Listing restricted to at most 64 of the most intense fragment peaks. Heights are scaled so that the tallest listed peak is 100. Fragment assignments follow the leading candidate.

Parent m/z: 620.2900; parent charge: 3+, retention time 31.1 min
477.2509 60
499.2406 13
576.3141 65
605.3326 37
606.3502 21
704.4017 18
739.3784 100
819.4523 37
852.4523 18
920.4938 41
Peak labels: y4 = 477.2509, y5 = 576.3141, y6 = 739.3784, y7 = 852.4523
Candidates, best first: {"SAEM[+15.9949]VTDEGAIYVTSNR": "good"}
Modified residues: oxidation on M4
Chemical formula: C76H123N21O31S
Theoretical neutral mass: 1857.8415 Da
Precursor mass error: +3.6 ppm
Backbone bonds with an ion: 4 of 16
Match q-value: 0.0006
Observed mass: 1857.848 Da

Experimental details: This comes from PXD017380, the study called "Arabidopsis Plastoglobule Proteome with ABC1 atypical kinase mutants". The sample was obtained from Arabidopsis thaliana. Conditions of this sample: strain: Col-0; time: 2.5 weeks growth; medium: soil, 16 hour photoperiod. The digestion used trypsin. For these measurements the instrument was Q Exactive.